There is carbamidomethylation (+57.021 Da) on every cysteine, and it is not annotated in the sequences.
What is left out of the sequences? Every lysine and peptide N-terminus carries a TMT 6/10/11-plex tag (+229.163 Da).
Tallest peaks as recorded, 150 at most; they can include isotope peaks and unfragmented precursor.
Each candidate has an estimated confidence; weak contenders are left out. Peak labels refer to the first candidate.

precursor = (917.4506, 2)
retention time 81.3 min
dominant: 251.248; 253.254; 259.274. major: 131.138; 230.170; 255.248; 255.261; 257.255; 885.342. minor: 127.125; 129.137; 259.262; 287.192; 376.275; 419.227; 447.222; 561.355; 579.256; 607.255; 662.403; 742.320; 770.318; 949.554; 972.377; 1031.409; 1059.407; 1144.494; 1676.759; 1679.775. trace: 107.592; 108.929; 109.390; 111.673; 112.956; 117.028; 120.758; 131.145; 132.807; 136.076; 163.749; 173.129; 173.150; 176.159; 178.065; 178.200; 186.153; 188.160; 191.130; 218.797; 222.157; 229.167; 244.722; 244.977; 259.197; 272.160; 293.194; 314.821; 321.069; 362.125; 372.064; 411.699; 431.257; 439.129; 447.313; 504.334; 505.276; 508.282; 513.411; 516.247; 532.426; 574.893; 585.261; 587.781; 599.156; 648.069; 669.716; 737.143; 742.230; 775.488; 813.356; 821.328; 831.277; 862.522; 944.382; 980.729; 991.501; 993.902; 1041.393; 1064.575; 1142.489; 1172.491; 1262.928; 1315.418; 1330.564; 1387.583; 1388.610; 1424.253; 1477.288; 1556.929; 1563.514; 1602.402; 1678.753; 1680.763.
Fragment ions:
376.28 y1
447.31 y2
504.33 y3
561.36 y4
662.40 y5
775.49 y6
862.52 y7
949.55 y8
1064.58 y9
287.19 b1
447.22 b2
607.26 b3
770.32 b4
885.34 b5
972.38 b6
1059.41 b7
1172.49 b8
1330.56 b10
1387.58 b11
1041.39 b7-H2O
259.20 a1
419.23 a2
579.26 a3
742.32 a4
944.38 a6
1031.41 a7
1144.49 a8
272.16 internal ITG
439.13 internal CYD
599.16 internal CCYD
136.08 immonium Y
230.17 cleaved tag
127.13 tag reporter
129.14 tag reporter
131.14 tag reporter
131.15 tag reporter
Candidate peptides:
1. GCCYDSSITGGAK	99%
Modifications: only the fixed ones
Molecular formula: C70[13C]8H126N18[15N]2O26S2
Bonds covered: 12 of 12
Protein match: P-type domain-containing protein (MGAL_10B015220, A0A8B6D9K2)
Location: 46-58
Precursor neutral mass: 1832.887 Da
Order taken from the database: none

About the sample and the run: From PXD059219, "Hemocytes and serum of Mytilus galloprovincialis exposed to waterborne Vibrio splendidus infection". Taxon: Mytilus galloprovincialis. Mediterranean mussels were challenged with waterborne Vibrio splendidus for 24 hours and hemolymph proteomes were compared with unchallenged controls. Hemocytes and serum were analysed separately, each as a TMT 10-plex of 5 control and 5 infected pools, fractionated into 8 high-pH fractions. The sample: run type: fraction series; material: hemocytes; tmt mix: 5 control and 5 Vibrio splendidus infected pools; fraction: high pH fraction 4. Digestion protease: trypsin. Instrument = LTQ Orbitrap Elite.